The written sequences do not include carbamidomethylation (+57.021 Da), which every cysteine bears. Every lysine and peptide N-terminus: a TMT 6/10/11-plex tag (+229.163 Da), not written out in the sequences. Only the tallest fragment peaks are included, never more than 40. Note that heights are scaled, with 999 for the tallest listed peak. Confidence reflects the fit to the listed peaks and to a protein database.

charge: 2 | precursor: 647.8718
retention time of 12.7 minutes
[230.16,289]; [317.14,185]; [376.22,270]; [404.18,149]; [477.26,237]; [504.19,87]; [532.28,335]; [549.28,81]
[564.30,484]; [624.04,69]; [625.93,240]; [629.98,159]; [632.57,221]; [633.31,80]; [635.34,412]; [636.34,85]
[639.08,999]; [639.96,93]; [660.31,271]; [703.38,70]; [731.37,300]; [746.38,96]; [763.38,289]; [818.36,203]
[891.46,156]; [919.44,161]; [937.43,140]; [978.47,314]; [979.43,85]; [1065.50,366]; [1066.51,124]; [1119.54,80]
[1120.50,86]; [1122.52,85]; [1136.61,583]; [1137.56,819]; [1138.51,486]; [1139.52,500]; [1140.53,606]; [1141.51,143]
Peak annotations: b1 317.14 | y1 or a2 376.22 | b2 404.18 | y2 477.26 | a3 504.19 | b3 532.28 | y3 564.30 | y4 635.34 | y4+i 636.34 | prec-H2O^2 639.08 | b4 660.31 | a5 703.38 | b5 731.37 | y5-NH3 746.38 | y5 763.38 | b6 818.36 | y6 891.46 | b7 919.44 | y7 978.47 | y7+i 979.43
Possible peptides:
1. SSQQASTK - confident, 99%
Monoisotopic mass: 1293.7294 Da; Share of listed intensity explained: 50%; Backbone bonds with an ion: 7 of 7; Protein's organism: Mus musculus; Measured neutral mass: 1293.729 Da; Residues whose order the peaks leave open: none

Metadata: Sample from Mus musculus. Proteins were cut into peptides with trypsin. Instrument: Orbitrap Fusion Lumos, CID. MS2 resolution: low (0.5 m/z tolerance).